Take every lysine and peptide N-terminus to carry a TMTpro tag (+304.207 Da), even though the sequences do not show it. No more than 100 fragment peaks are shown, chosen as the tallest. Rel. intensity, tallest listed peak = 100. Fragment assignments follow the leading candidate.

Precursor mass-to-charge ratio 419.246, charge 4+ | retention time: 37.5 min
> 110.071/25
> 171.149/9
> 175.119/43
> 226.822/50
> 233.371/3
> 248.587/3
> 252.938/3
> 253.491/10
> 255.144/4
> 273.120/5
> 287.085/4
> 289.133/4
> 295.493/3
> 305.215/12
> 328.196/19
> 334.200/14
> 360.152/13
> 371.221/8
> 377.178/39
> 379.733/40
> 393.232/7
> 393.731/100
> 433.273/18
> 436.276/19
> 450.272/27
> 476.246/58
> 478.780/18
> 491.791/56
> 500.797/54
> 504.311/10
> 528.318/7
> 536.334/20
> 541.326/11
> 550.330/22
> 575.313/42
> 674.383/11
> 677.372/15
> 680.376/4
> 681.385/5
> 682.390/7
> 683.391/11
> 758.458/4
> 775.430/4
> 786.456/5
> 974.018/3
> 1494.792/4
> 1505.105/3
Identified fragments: 175.12 y1 +R; 377.18 y3 +SD; 476.25 y4 +V; 575.31 y5 +V; 674.38 y6 +V; 775.43 y7 +T; 786.46 b4; 393.73 b4²⁺; 450.27 b5²⁺ +I; 500.80 b6²⁺ +T; 334.20 b6³⁺; 550.33 b7²⁺ +V; 433.27 b9³⁺ +VV; 273.12 y2-NH3; 360.15 y3-NH3; 491.79 b6-H2O²⁺; 541.33 b7-H2O²⁺; 758.46 a4; 110.07 immonium H; 305.22 tag ion
Ranking:
- RTSHITVVVSDR (confidence 0.99)
Theoretical neutral mass: 1672.9545 Da
Intensity explained: 66%
Cleavages seen: 7 of 11
Neutral mass: 1672.955 Da

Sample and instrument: The proteins were cleaved with trypsin. Data acquired on Orbitrap Fusion Lumos.